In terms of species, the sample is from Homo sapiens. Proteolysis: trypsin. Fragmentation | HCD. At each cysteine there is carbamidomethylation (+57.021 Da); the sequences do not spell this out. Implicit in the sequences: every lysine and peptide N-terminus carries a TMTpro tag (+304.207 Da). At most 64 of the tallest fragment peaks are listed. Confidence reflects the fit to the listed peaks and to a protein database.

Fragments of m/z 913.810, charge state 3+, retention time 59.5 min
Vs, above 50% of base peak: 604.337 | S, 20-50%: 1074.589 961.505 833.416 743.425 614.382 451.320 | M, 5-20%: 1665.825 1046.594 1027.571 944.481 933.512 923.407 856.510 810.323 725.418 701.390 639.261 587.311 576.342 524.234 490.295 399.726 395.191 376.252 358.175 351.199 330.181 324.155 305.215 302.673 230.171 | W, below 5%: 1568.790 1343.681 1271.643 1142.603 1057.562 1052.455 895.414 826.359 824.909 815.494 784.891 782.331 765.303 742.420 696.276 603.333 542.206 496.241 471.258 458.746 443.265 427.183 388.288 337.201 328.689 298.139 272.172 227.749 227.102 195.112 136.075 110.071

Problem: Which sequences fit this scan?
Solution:
* ANNPPYLPPEAEDGNIEYK: 99%

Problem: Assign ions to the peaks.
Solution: Imm-Y = 136.075, PP internal = 195.112, PE internal = 227.102, PEA internal = 298.139, intact tag = 305.215, PPE internal = 324.155, PPY internal = 358.175, b1 = 376.252, PPEA internal = 395.191, PEAE internal = 427.183, y1 = 451.320, PPYL internal = 471.258, b2 = 490.295, PPEAE internal = 524.234, PEAED internal = 542.206, a3 = 576.342, b3-NH3 = 587.311, b3 = 604.337, y2 = 614.382, PPEAED internal = 639.261, b4 = 701.390, y3-H2O = 725.418, y3 = 743.425, y11²⁺ = 784.891, y12-NH3²⁺ = 824.909, y12²⁺ = 833.416, y4 = 856.510, a6 = 933.512, b6-NH3 = 944.481, b6 = 961.505, y6 = 1027.571, a7 = 1046.594, b7-NH3 = 1057.562, b7 = 1074.589, y7 = 1142.603, y8 = 1271.643, y12 = 1665.825

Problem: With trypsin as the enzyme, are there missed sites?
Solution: None.